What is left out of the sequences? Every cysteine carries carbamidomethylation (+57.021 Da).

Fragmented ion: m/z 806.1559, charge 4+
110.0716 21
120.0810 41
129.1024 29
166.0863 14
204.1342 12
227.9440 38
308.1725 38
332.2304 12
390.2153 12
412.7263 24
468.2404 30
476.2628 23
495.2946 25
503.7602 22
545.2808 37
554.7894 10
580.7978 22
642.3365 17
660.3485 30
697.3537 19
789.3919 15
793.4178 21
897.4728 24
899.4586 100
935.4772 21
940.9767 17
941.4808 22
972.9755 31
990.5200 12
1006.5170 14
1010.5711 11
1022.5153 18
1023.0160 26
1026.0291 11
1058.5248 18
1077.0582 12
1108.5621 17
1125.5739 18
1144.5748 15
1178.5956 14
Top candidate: IGHPAPSFQATAVM(ox)PDGQFKDISLSDYKGK - 0.99
Modifications: oxidation on M14 | Elemental formula: C144H221N37O45S | Error: +2.5 ppm | Intensity explained: 79% | Cleavages seen: 15 of 29 | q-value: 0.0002 | Taxon: Heterocephalus glaber | Observed mass: 3220.594 Da
Ion assignments:
ion	m/z
imm. H	110.0716
imm. F	120.0810
y1-H2O	129.1024
y2	204.1342
b3	308.1725
y3	332.2304
b9^2	468.2404
b5	476.2628
y4	495.2946
b10^2	503.7602
b11-H2O^2	545.2808
b12-H2O^2	580.7978
b7-H2O	642.3365
b7	660.3485
y6	697.3537
y14^2	793.4178
y8	897.4728
y16^2	899.4586
b9	935.4772
y17-CH4SO^2	940.9767
y17-CH4SO^2 isotope	941.4808
y17^2	972.9755
b10	1006.5170
y18^2	1022.5153
y18^2 isotope	1023.0160
y20^2	1108.5621
y10	1125.5739
b12	1178.5956

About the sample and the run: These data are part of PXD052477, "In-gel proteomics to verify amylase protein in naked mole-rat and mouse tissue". Species listed for the study: Mus musculus and Heterocephalus glaber. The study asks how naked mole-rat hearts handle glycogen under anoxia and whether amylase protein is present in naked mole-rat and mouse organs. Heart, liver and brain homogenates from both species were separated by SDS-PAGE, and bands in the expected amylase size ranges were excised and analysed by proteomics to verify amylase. Sample conditions: extract: in-gel tryptic digest. Digest: trypsin. The mass spectrometer used was Orbitrap Exploris 480, with HCD as the fragmentation method.